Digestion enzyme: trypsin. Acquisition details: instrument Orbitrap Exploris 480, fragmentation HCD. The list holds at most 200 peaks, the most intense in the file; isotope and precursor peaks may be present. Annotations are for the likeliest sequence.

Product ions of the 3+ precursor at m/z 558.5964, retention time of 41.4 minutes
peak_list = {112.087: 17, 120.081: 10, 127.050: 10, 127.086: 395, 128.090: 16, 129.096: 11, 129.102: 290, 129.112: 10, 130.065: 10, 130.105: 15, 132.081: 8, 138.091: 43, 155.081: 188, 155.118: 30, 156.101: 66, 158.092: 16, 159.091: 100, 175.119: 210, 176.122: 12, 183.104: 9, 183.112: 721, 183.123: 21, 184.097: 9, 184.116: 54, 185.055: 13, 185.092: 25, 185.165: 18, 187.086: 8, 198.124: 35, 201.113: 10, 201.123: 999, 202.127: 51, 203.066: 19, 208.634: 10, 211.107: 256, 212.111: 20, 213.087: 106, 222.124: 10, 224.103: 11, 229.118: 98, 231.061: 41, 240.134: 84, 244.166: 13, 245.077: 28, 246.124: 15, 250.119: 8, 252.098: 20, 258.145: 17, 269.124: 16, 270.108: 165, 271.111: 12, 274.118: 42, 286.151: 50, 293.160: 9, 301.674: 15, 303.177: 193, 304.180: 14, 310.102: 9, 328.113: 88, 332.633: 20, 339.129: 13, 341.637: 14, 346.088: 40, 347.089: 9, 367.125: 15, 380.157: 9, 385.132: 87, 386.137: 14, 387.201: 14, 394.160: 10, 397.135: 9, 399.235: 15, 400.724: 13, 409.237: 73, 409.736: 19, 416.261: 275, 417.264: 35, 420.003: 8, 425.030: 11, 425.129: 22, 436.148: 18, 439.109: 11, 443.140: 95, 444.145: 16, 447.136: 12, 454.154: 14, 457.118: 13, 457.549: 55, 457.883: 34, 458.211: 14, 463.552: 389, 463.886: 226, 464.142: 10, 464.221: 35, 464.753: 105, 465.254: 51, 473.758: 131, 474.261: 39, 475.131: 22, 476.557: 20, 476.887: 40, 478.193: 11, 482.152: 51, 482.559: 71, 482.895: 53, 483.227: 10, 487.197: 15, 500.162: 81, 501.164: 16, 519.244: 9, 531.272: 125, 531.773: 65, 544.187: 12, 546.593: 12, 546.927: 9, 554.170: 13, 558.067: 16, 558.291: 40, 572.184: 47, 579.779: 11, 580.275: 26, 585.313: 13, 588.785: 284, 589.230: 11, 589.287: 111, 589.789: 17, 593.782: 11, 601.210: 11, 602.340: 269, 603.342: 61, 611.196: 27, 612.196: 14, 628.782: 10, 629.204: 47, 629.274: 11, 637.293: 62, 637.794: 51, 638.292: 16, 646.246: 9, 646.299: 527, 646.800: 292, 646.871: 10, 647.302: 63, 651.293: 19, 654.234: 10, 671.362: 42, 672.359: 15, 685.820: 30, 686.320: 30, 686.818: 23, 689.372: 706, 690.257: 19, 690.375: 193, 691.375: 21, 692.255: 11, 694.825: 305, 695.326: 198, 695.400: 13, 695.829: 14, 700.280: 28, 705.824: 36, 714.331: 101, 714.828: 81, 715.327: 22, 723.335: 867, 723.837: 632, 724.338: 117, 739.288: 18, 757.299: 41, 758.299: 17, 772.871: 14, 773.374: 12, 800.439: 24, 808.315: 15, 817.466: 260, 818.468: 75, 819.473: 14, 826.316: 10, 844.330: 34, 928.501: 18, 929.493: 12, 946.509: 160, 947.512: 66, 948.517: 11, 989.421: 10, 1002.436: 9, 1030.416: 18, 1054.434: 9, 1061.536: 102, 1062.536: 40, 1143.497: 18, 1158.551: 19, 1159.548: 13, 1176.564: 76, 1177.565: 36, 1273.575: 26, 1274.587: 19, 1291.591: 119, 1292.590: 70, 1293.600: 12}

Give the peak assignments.
175.119 is y_1; 303.177 is y_2; 416.261 is y_3; 208.634 is y_3++; 602.340 is y_4; 301.674 is y_4++; 689.372 is y_5; 817.466 is y_6; 409.237 is y_6++; 946.509 is y_7; 473.758 is y_7++; 1061.536 is y_8; 531.272 is y_8++; 1176.564 is y_9; 588.785 is y_9++; 1291.591 is y_10; 646.299 is y_10++; 694.825 is y_11++; 463.552 is y_11+++; 723.335 is y_12++; 482.559 is y_12+++; 772.871 is y_13++; 229.118 is b_2; 158.092 is y_1-NH3; 286.151 is y_2-NH3; 399.235 is y_3-NH3; 585.313 is y_4-NH3; 293.160 is y_4-NH3++; 671.362 is y_5-H2O; 800.439 is y_6-NH3; 400.724 is y_6-NH3++; 928.501 is y_7-H2O; 464.753 is y_7-H2O++; 1158.551 is y_9-H2O; 579.779 is y_9-H2O++; 580.275 is y_9-NH3++; 1273.575 is y_10-H2O; 637.293 is y_10-H2O++; 685.820 is y_11-H2O++; 714.331 is y_12-H2O++; 211.107 is b_2-H2O; 1054.434 is b_10-H2O; 201.123 is a_2; 258.145 is a_3; 127.086 is internal-GP-CO; 155.081 is internal-GP; 185.092 is internal-PD-CO; 203.066 is internal-DD-CO; 213.087 is internal-PD; 231.061 is internal-DD; 245.077 is internal-DE; 246.124 is internal-SW-CO; 270.108 is internal-GPD; 274.118 is internal-SW; 328.113 is internal-PDD; 346.088 is internal-DDD; 385.132 is internal-GPDD; 387.201 is internal-SWL; 443.140 is internal-PDDD; 475.131 is internal-DDDE; 572.184 is internal-PDDDE; 700.280 is internal-PDDDEK; 112.087 is immonium R-NH3; 129.112 is immonium R; 159.091 is immonium W; 128.090 is internal-GP-CO iso1; 176.122 is y_1 iso1; 202.127 is a_2 iso1; 212.111 is b_2-H2O iso1; 271.111 is internal-GPD iso1; 304.180 is y_2 iso1; 347.089 is internal-DDD iso1; 386.137 is internal-GPDD iso1; 409.736 is y_6++ iso1; 417.264 is y_3 iso1; 444.145 is internal-PDDD iso1; 463.886 is y_11+++ iso1; 464.221 is y_11+++ iso2; 465.254 is y_7-H2O++ iso1; 474.261 is y_7++ iso1; 482.895 is y_12+++ iso1; 483.227 is y_12+++ iso2; 531.773 is y_8++ iso1; 589.287 is y_9++ iso1; 589.789 is y_9++ iso2; 603.342 is y_4 iso1; 637.794 is y_10-H2O++ iso1; 638.292 is y_10-H2O++ iso2; 646.800 is y_10++ iso1; 647.302 is y_10++ iso2; 672.359 is y_5-H2O iso1; 686.320 is y_11-H2O++ iso1; 686.818 is y_11-H2O++ iso2; 690.375 is y_5 iso1; 691.375 is y_5 iso2; 695.326 is y_11++ iso1; 695.829 is y_11++ iso2; 714.828 is y_12-H2O++ iso1; 715.327 is y_12-H2O++ iso2; 723.837 is y_12++ iso1; 724.338 is y_12++ iso2; 773.374 is y_13++ iso1; 818.468 is y_6 iso1; 819.473 is y_6 iso2; 947.512 is y_7 iso1; 948.517 is y_7 iso2; 1062.536 is y_8 iso1; 1159.548 is y_9-H2O iso1; 1177.565 is y_9 iso1; 1274.587 is y_10-H2O iso1; 1292.590 is y_10 iso1; 1293.600 is y_10 iso2

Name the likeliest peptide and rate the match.
EVGPDDDEKSWLQR
Probability: 99%